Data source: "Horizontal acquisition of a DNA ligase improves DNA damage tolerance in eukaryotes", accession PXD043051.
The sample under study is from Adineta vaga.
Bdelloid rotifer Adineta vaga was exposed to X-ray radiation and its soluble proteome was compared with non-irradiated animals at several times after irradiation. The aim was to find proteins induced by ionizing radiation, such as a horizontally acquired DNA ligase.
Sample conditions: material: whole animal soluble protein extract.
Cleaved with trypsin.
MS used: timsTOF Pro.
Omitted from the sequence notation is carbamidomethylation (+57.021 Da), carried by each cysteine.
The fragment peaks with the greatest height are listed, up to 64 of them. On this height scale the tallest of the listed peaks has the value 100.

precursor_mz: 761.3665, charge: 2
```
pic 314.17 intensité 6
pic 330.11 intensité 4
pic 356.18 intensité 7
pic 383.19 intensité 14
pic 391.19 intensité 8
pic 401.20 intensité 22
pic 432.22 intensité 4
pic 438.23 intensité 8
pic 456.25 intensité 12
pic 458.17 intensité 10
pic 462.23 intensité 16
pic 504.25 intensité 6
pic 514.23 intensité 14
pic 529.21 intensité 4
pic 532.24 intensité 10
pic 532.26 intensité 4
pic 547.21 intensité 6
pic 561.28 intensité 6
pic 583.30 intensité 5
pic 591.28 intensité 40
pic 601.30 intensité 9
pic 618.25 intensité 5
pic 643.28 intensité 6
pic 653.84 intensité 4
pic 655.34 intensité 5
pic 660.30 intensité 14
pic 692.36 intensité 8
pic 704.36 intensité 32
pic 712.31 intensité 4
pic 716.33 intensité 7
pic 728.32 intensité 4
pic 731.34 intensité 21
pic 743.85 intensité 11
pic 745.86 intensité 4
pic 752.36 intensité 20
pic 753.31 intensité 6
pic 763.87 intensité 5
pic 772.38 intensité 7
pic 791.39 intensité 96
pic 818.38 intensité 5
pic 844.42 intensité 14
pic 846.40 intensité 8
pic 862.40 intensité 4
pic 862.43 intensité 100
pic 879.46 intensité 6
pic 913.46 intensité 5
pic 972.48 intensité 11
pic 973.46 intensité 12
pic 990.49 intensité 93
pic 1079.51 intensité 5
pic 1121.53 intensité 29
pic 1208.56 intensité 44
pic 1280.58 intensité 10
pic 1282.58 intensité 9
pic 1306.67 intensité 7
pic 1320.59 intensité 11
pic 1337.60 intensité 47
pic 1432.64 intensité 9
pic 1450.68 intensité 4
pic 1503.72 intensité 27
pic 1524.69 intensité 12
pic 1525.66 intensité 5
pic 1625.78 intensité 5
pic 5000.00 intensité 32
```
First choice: ALESMQASLEAESR (50%) or AIESMQASLEAESR (50%)
Ion assignments for the first candidate: 862.43 -> y8, 791.39 -> y7, 990.49 -> y9, 1337.60 -> y12, 1208.56 -> y11, 591.28 -> y5, 704.36 -> y6, 1121.53 -> y10, 401.20 -> b4, 731.34 -> b7, 752.36 -> precursor-H2O++, 462.23 -> y4, 514.23 -> b5-H2O, 844.42 -> y8-H2O, 383.19 -> b4-H2O, 660.30 -> b6, 973.46 -> y9-NH3, 972.48 -> y9-H2O, 1320.59 -> y12-NH3, 532.24 -> b5, 391.19 -> y3, 504.25 -> a5, 314.17 -> b3, 643.28 -> b6-NH3, 913.46 -> b9-H2O, 818.38 -> b8, 1450.68 -> y13